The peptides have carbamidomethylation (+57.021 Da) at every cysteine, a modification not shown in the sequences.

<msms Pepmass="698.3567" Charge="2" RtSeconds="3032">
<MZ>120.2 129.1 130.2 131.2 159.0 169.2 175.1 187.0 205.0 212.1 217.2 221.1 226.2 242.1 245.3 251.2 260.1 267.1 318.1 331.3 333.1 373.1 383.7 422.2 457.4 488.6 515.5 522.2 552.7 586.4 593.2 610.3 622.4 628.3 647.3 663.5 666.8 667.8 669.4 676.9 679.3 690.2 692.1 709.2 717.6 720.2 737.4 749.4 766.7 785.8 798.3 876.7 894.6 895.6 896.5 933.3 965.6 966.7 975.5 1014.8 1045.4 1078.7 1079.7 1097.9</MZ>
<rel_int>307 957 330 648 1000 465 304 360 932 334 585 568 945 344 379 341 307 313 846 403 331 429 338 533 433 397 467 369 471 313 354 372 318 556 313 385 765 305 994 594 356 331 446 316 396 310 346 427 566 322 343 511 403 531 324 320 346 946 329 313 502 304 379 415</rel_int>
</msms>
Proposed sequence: GM[Oxidation]ILAGSAGAFAASR (prob. 99%)
Modifications: oxidation on M2; Theoretical neutral mass: 1394.6976 Da; Backbone bonds with an ion: 8 of 14; From protein: Formylmethanofuran dehydrogenase subunit C (Mext_1824, A0ABF7PFK3); Protein positions: 162-176; Measured neutral mass: 1394.699 Da
Interpreted peaks: {"120.2": "immonium F", "175.1": "y1", "187.0": "b2-18", "205.0": "b2", "318.1": "b3", "333.1": "y3", "622.4": "y6", "679.3": "y7", "894.6": "y10", "965.6": "y11", "1078.7": "y12"}

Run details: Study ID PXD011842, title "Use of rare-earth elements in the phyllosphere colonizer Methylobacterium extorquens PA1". Organism: Methylorubrum extorquens PA1. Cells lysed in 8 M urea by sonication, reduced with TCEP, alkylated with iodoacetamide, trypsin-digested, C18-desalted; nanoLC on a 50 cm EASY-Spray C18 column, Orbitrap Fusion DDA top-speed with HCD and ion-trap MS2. Recorded for this sample: strain: PA1; material: bacterial cells. The protein sample was treated with trypsin for digestion. Mass spectrometer: Orbitrap Fusion. Fragmentation method: HCD. Fragment masses are of low resolution, good to about 0.5 m/z.